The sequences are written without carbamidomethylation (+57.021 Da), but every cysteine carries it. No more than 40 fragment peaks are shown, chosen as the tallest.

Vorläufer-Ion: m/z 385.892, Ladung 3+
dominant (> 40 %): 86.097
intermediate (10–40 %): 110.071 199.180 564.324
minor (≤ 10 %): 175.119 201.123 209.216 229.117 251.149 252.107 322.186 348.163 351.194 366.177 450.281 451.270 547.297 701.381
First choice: LLDLHNKFR, probability 50%; alternatively ILDIHNKFR, probability 50%
Observed mass: 1154.654 Da
Matched peaks, taking the likeliest candidate: 86.097 [immonium L/I], 110.071 [immonium H], 175.119 [y1], 199.180 [a2], 201.123 [int LD-CO], 229.117 [int LD], 251.149 [int LH], 252.107 [int HN], 322.186 [y2], 351.194 [y5++], 366.177 [int DLH], 450.281 [y3], 547.297 [y4-NH3], 564.324 [y4], 701.381 [y5]

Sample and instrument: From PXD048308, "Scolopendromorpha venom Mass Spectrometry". Enzyme: trypsin. Instrument of acquisition: Q Exactive HF.